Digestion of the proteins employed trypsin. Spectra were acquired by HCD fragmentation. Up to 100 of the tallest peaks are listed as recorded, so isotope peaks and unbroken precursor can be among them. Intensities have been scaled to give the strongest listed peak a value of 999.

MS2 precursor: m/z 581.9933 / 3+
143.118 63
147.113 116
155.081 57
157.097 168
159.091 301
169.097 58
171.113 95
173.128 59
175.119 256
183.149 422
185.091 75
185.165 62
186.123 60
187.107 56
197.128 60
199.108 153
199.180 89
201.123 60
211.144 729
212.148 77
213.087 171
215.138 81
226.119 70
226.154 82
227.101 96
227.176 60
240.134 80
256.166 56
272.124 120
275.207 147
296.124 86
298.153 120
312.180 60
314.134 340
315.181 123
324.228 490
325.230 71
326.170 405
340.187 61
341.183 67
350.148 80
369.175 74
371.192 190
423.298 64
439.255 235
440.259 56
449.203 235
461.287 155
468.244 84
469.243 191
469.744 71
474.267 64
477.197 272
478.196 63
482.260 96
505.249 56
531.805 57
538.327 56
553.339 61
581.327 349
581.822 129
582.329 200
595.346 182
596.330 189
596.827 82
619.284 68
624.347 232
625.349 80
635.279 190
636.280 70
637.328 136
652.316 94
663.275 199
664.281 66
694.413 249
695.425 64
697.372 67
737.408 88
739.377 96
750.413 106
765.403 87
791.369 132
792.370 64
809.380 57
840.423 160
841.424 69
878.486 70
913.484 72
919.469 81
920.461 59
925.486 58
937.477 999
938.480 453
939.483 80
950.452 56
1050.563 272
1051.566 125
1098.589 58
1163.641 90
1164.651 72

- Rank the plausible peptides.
  VGVDPLIIPTDYWKK
Est. probability: 0.99

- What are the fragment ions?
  [(147.113, "y1+"), (157.097, "b2+"), (159.091, "imm W"), (256.166, "b3+"), (272.124, "int. GVD"), (275.207, "y2+"), (296.124, "int. PTD-H2O"), (314.134, "int. PTD"), (324.228, "int. PLI"), (325.230, "int. PLI isotope"), (326.170, "int. DPL"), (369.175, "int. GVDP"), (371.192, "b4+"), (439.255, "int. DPLI"), (440.259, "int. DPLI isotope"), (461.287, "y3+"), (468.244, "b5+"), (469.243, "y7++"), (469.744, "y7++ isotope"), (477.197, "int. PTDY"), (624.347, "y4+"), (625.349, "y4+ isotope"), (663.275, "int. PTDYW"), (664.281, "int. PTDYW isotope"), (694.413, "b7+"), (739.377, "y5+"), (791.369, "int. PTDYWK"), (792.370, "int. PTDYWK isotope"), (840.423, "y6+"), (841.424, "y6+ isotope"), (919.469, "y7-H2O+"), (937.477, "y7+"), (938.480, "y7+ isotope"), (939.483, "y7+ 2nd isotope"), (1050.563, "y8+"), (1051.566, "y8+ isotope"), (1163.641, "y9+"), (1164.651, "y9+ isotope")]

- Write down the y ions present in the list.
  y1, y2, y3, y4, y5, y6, y7, y8 and y9.

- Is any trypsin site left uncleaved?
  Yes: after K14 (1 in all).

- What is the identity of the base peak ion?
  The ion at m/z 937.477 is y7+, corresponding to the last 7 residues (PTDYWKK), charge 1+.